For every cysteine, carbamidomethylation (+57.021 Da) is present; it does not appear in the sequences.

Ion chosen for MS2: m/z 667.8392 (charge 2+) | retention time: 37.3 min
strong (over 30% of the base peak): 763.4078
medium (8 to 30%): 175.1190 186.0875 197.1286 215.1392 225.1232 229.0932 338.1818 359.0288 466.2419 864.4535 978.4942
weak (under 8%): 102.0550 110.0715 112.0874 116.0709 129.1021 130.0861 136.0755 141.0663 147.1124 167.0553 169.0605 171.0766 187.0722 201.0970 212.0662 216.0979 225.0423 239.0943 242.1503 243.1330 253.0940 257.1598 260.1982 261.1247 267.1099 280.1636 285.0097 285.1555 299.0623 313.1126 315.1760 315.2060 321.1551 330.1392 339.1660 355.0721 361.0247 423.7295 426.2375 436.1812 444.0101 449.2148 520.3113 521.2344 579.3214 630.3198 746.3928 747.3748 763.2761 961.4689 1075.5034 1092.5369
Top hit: ELNNTPSIQYR
Estimated probability: 99%
Close rivals: none
Elemental formula: C57H91N17O20; Calculated monoisotopic mass: 1333.6626 Da; Matched intensity: 63%; Bonds covered: 8 of 10; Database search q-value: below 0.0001; Neutral mass: 1333.664 Da; Order not shown by the fragments: E1-L2, P6-S7
Labelled peaks:
  102.0550 a1
  112.0874 Imm-R-NH3
  136.0755 Imm-Y
  175.1190 y1
  201.0970 int(NN-CO)
  215.1392 a2
  216.0979 int(NT)
  225.1232 b2-H2O
  229.0932 int(NN)
  242.1503 int(IQ)
  243.1330 b2
  321.1551 y2-NH3
  330.1392 int(NNT)
  338.1818 y2
  339.1660 b3-H2O
  423.7295 y7-H2O++
  449.2148 y3-NH3
  466.2419 y3
  579.3214 y4
  763.4078 y6
  864.4535 y7
  961.4689 y8-NH3
  978.4942 y8
  1075.5034 y9-NH3
  1092.5369 y9

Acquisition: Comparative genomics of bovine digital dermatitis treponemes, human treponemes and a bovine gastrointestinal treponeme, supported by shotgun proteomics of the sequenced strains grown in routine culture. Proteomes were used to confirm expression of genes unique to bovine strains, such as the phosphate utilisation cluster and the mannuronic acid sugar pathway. Recorded for this sample: material: cell pellet. Proteins were cut into peptides with trypsin. The instrument was Q Exactive.